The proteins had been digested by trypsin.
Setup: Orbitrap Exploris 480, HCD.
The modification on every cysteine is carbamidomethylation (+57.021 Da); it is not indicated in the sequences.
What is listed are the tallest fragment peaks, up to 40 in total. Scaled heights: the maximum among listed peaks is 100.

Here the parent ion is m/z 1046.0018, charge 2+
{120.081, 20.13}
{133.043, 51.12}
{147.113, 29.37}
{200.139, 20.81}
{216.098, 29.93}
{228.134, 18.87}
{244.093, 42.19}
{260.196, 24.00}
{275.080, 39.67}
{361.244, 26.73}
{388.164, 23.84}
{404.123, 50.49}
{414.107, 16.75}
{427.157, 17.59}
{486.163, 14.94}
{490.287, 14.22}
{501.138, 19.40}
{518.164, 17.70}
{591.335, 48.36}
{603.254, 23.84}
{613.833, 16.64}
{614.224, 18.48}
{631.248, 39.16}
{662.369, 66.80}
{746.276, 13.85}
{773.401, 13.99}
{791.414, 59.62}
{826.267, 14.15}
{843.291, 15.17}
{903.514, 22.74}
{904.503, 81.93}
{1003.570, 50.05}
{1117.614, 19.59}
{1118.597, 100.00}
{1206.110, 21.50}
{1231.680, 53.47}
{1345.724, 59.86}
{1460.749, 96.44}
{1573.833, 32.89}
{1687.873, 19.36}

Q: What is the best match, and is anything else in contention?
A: NECNLDNLDVLQ[Deamidated]ATETIK
Reliability: confident, 99%

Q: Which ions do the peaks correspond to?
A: 147.113 [y(1)]; 260.196 [y(2)]; 361.244 [y(3)]; 490.287 [y(4)]; 591.335 [y(5)]; 662.369 [y(6)]; 791.414 [y(7)]; 904.503 [y(8)]; 1003.570 [y(9)]; 1118.597 [y(10)]; 1231.680 [y(11)]; 1345.724 [y(12)]; 1460.749 [y(13)]; 1573.833 [y(14)]; 1687.873 [y(15)]; 244.093 [b(2)]; 404.123 [b(3)]; 518.164 [b(4)]; 631.248 [b(5)]; 746.276 [b(6)]; 773.401 [y(7)-18]; 501.138 [b(4)-17]; 614.224 [b(5)-17]; 843.291 [b(7)-17]; 216.098 [a(2)]; 603.254 [a(5)]; 200.139 [int. NL-28]; 228.134 [int. NL]; 275.080 [int. CN]; 388.164 [int. CNL]; 133.043 [imm. C(cam)]

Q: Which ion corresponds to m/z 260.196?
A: m/z 260.196: y(2), the last 2 residues (IK), charge 1+.

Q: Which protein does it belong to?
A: 11S globulin (HID58_080710, A0ABQ7Y5M9, Brassica napus), residues 51 to 68; the same sequence is also encoded elsewhere (other genes: 3).

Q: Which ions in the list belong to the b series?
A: b2, b3, b4, b5 and b6.